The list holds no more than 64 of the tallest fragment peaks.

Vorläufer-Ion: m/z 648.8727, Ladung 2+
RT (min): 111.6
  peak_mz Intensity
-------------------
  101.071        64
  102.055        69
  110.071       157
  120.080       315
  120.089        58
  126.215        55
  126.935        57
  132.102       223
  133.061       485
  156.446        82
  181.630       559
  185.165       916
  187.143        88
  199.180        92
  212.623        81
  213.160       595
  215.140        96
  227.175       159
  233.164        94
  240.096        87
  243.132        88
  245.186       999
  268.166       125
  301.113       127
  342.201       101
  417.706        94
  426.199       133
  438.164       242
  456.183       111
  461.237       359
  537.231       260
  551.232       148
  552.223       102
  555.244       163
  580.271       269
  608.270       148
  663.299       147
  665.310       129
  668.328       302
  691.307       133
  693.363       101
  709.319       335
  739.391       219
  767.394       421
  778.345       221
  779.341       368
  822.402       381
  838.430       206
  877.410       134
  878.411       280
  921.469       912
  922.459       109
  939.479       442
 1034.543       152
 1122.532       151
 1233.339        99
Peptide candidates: {"VIEGGPDVATILL": 0.99}
Molecular formula: C59H101N13O19 | Calculated monoisotopic mass: 1295.7337 Da | Explained intensity: 44% | Bonds covered: 8 of 12 | Precursor neutral mass: 1295.731 Da | Termini: one end was not made by the enzyme | Order not fixed by the main ion series: V1-I2, G4-D7
Assigned peaks:
132.102 y1
245.186 y2
213.160 b2
342.201 b3
668.328 b7
767.394 b8
838.430 b9
939.479 b10
227.175 y2-H2O
921.469 b10-H2O
1034.543 b11-H2O
185.165 a2
187.143 TI-CO internal
215.140 TI internal
243.132 IE internal
102.055 immonium E

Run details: Organism: Arabidopsis thaliana. Recorded for this sample: genotype: DCS2 overexpression (YFP tag); treatment: immunoprecipitation bait DCS2 (YFP tag). The protease used was trypsin. These are HCD spectra acquired on Orbitrap Fusion.